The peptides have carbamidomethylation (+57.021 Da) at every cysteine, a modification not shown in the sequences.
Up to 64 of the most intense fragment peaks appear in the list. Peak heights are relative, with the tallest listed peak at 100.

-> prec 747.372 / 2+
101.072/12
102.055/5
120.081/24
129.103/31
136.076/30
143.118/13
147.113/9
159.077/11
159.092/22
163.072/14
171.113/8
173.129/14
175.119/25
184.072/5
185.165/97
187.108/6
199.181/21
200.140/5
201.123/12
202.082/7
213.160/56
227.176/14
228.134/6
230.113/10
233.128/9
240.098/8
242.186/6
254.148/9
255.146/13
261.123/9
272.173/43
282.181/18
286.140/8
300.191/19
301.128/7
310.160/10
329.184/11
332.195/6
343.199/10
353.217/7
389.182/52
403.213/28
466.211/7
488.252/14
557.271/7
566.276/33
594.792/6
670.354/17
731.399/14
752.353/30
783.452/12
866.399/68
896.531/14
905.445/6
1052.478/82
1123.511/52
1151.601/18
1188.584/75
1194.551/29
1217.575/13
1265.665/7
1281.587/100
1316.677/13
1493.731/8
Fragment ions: 1281.587 (y10) | 185.165 (a2) | 1052.478 (y7) | 866.399 (y6) | 213.160 (b2) | 1123.511 (y8) | 272.173 (y2) | 566.276 (y4) | 752.353 (y5) | 136.076 (imm Y) | 1194.551 (y9) | 403.213 (y3) | 175.119 (y1) | 159.092 (imm W) | 300.191 (b3) | 282.181 (b3-H2O) | 173.129 (int LS-CO) | 255.146 (y2-NH3) | 201.123 (int LS) | 159.077 (int SA) | 343.199 (int LSAA) | 230.113 (int SAA) | 1493.731 (precursor) | 301.128 (int WN) | 353.217 (b4-H2O)
Peptide call: VLSAAWNWYMPR
Match confidence: secure, 99%
Elemental formula: C71H100N18O16S
Matched intensity: 61%
Backbone bonds with an ion: 10 of 11
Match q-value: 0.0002
Neutral mass: 1492.729 Da
Residues whose order the peaks leave open: V1-L2

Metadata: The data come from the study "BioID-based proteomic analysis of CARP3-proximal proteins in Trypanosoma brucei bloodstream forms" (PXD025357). Source organism: Trypanosoma brucei. Experimental condition: material: cells; time: bloodstream form. The enzyme used for digestion was trypsin. MS used: Q Exactive. These are deconvoluted peaks, so an ion of higher charge, the precursor included, can appear at its 1+ m/z.